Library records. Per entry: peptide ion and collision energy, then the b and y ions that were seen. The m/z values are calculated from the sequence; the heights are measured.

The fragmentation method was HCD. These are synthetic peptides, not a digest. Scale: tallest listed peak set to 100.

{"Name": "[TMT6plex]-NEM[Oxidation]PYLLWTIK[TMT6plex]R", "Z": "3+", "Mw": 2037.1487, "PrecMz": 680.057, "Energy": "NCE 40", "mz": [175.119, 266.692, 323.234, 344.213, 373.758, 466.798, 473.256, 523.340, 532.377, 579.882, 620.291, 645.461, 661.413, 709.940, 746.509, 880.407, 932.588, 993.491, 1045.672, 1106.575, 1158.756, 1321.819, 1418.872], "intensity": [79, 3, 11, 55, 9, 16, 100, 16, 11, 9, 58, 14, 6, 69, 39, 12, 73, 9, 51, 5, 23, 10, 35], "annotation": ["y1", "y2++", "y3++", "b1", "y4++", "y5++", "b2", "y6++", "y2", "y7++", "b3", "y3", "y8++", "y9++", "y4", "b5", "y5", "b6", "y6", "b7", "y7", "y8", "y9"]}

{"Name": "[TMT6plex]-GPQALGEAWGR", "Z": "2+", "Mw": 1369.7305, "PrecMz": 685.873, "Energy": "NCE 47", "mz": [175.119, 232.140, 287.192, 384.244, 418.220, 489.257, 512.303, 583.340, 618.299, 675.321, 696.424, 753.446, 788.405, 859.442, 882.488, 953.525, 987.501, 1084.553], "intensity": [98, 31, 74, 9, 23, 59, 82, 100, 6, 16, 24, 37, 11, 11, 31, 5, 2, 6], "annotation": ["y1", "y2", "b1", "b2", "y3", "y4", "b3", "b4", "y5", "y6", "b5", "b6", "y7", "y8", "b7", "b8", "y9", "y10"]}

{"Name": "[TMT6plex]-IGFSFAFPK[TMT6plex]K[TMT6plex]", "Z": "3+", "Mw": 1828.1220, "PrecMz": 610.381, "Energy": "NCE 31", "mz": [343.254, 376.276, 400.276, 415.797, 489.331, 524.850, 547.344, 598.384, 634.376, 641.900, 715.434, 727.434, 733.534, 743.945, 781.445, 830.586, 852.482, 977.655, 999.550, 1048.692], "intensity": [34, 15, 10, 100, 50, 16, 15, 16, 15, 26, 13, 18, 5, 99, 20, 51, 44, 11, 31, 7], "annotation": ["b1", "y1", "b2", "y3++", "y4++", "y5++", "b3", "y6++", "b4", "y7++", "y8++", "b9++", "y2", "y9++", "b5", "y3", "b6", "y4", "b7", "y5"]}

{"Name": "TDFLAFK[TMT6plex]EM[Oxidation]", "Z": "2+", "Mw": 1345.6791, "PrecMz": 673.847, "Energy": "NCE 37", "mz": [166.053, 217.082, 295.096, 364.150, 400.215, 435.733, 477.234, 548.271, 652.354, 799.422, 870.459, 983.543, 1052.598], "intensity": [21, 100, 3, 84, 5, 3, 8, 5, 42, 65, 69, 15, 8], "annotation": ["y1", "b2", "y2", "b3", "y4++", "y5++", "b4", "b5", "y3", "y4", "y5", "y6", "b7"]}